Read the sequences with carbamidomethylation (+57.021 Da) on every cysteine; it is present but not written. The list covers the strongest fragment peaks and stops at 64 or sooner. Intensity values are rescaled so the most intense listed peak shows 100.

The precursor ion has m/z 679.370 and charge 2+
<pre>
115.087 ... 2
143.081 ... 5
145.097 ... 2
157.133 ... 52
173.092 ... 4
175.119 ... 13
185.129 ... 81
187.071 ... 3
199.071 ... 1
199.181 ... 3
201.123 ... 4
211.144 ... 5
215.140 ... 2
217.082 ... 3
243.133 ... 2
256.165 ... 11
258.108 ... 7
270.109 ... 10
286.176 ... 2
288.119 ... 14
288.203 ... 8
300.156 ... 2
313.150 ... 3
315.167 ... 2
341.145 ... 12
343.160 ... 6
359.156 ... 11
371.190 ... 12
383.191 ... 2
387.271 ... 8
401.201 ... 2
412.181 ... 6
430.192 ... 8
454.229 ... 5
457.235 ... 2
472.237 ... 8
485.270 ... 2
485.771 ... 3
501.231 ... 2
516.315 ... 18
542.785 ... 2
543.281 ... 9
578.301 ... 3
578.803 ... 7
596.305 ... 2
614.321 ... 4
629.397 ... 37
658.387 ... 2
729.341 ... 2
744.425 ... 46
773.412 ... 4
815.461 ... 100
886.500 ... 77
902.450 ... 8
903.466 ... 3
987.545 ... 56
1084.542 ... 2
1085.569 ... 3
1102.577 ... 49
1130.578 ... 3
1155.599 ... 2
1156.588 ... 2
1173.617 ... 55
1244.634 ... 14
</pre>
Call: LAADTAADIEVLR
Match probability: 0.99
Mods: none
Chemical formula: C58H100N16O21
Monoisotopic mass: 1356.7249 Da
Cleavages seen: 11 of 12
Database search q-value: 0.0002
Precursor neutral mass: 1356.725 Da
Interpreted peaks: {"175.119": "y1", "288.203": "y2", "387.271": "y3", "516.315": "y4", "629.397": "y5", "744.425": "y6", "815.461": "y7", "886.500": "y8", "987.545": "y9", "1102.577": "y10", "1173.617": "y11", "185.129": "b2", "256.165": "b3", "371.190": "b4", "472.237": "b5", "543.281": "b6", "614.321": "b7", "729.341": "b8", "485.270": "y9-H2O²⁺", "542.785": "y10-H2O²⁺", "1155.599": "y11-H2O", "1156.588": "y11-NH3", "578.301": "y11-H2O²⁺", "578.803": "y11-NH3²⁺", "454.229": "b5-H2O", "596.305": "b7-H2O", "157.133": "a2", "115.087": "int. AA-CO", "143.081": "int. AA", "145.097": "int. TA-CO", "173.092": "int. TA", "187.071": "int. AD", "199.071": "int. DT-H2O", "215.140": "int. IE-CO", "217.082": "int. DT", "243.133": "int. IE", "258.108": "int. AAD", "270.109": "int. ADT-H2O", "288.119": "int. ADT", "300.156": "int. ADI", "359.156": "int. AADT"}

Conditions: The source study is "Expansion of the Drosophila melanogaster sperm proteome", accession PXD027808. The analysed material came from Drosophila melanogaster. The sample: strain: w1118; material: sperm from seminal vesicles; time: 7 days old; medium: cornmeal medium. Peptides were generated by digestion with trypsin. The measurements were made on Q Exactive.